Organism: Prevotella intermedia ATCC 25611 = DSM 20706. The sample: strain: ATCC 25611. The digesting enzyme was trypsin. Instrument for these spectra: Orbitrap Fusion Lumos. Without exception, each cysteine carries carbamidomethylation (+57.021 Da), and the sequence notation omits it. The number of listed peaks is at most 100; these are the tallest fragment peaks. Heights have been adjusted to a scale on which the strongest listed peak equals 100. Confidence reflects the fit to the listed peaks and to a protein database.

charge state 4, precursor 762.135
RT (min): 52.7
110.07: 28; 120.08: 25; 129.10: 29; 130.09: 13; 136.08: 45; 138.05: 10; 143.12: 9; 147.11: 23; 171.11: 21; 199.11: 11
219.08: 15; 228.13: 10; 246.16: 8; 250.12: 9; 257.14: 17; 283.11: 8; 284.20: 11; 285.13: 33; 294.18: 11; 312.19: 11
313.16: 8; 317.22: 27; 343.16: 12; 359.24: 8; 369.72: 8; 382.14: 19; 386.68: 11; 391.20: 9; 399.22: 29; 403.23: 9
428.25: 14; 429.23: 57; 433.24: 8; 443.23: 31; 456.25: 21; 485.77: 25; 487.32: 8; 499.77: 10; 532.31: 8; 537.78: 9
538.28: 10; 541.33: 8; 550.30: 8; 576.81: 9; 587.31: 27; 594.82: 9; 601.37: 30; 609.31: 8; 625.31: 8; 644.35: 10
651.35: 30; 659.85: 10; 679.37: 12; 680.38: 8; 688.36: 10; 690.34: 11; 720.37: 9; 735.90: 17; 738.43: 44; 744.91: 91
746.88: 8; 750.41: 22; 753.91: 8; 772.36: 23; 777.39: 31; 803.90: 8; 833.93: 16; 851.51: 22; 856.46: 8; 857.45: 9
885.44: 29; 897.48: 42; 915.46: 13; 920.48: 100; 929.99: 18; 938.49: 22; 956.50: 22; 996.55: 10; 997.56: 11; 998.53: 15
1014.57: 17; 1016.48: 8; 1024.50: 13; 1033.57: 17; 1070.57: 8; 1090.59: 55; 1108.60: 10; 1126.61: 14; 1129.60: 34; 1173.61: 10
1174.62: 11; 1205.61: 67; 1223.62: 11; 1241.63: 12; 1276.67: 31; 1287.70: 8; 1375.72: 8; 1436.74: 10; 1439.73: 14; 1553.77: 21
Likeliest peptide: HFTKEEIIAM(+15.99)YLNYFDYLHNAVGIK
P(correct): 0.99
Mods: oxidation on M10
Elemental formula: C143H209N33O39S
Theoretical neutral mass: 3044.5106 Da
Neutral mass: 3044.511 Da
Residues the ladder does not order: H1-F2, T3-E6, A9-M10, A21-V22, G23-I24
Fragment matches: {"y1": 147.11, "y3": 317.22, "y5": 487.32, "y6": 601.37, "y7": 738.43, "y7²⁺": 369.72, "y8": 851.51, "y9": 1014.57, "y10": 1129.60, "y11": 1276.67, "y12": 1439.73, "y12²⁺": 720.37, "y13": 1553.77, "y13²⁺": 777.39, "y14²⁺": 833.93, "y15²⁺": 915.46, "y17²⁺": 1024.50, "b2": 285.13, "b6": 772.36, "b6²⁺": 386.68, "b7": 885.44, "b7²⁺": 443.23, "b8": 998.53, "b8²⁺": 499.77, "b11²⁺": 690.34, "b12²⁺": 746.88, "b13²⁺": 803.90, "b16²⁺": 1016.48, "y1-H2O": 129.10, "y1-NH3": 130.09, "b5-H2O": 625.31, "b5-H2O²⁺": 313.16, "a2": 257.14, "a7": 857.45, "internal AVG": 228.13, "internal AM(+15.99)Y": 382.14, "internal YLN": 391.20, "immonium H": 110.07, "immonium F": 120.08, "immonium Y": 136.08}